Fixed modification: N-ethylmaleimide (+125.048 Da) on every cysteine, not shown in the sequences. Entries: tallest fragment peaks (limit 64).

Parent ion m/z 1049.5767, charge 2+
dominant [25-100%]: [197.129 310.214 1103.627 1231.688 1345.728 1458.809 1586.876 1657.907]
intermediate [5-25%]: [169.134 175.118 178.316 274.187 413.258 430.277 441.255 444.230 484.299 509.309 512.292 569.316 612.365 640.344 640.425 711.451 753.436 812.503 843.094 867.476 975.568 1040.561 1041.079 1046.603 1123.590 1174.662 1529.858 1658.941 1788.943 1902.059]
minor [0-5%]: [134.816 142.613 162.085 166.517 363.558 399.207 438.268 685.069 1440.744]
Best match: PVLMAGAINGAGAYTAPLGVVR [0.99]
Mods: none; Monoisotopic mass: 2097.1405 Da; Mass error: -0.8 ppm; Share of listed intensity explained: 89%; Bonds covered: 18 of 21; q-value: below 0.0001; Order not shown by the fragments: P1-V2, P17-L18, G19-V20
Assignments: y14 1345.728; y15 1458.809; y11 1103.627; y13 1231.688; y17 1586.876; b3 310.214; y18 1657.907; b2 197.129; y6 640.425; b5 512.292; b7 640.344; y8 812.503; y9 975.568; a2 169.134; y16 1529.858; y12 1174.662; b4 441.255; b8 753.436; y10 1046.603; b6 569.316; y7 711.451; precursor-NH3++ 1041.079; precursor-H2O++ 1040.561; y4-NH3 413.258; y1 175.118; y19 1788.943; b13 1123.590; a5 484.299; y2 274.187; b9 867.476; y4 430.277; y20 1902.059; b16-H2O 1440.744

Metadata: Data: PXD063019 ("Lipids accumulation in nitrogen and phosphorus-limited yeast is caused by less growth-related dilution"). The study covers Yarrowia lipolytica and Rhodotorula toruloides. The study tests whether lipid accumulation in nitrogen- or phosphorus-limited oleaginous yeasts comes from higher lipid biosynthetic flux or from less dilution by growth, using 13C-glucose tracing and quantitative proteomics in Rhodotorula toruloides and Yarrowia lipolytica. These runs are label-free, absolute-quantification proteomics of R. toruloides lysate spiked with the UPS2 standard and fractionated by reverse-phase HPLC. Recorded for this sample: strain: IFO0880; material: cells; method: label-free data-dependent acquisition, Orbitrap Fusion Lumos. The digesting enzyme was trypsin. Fragmentation | HCD.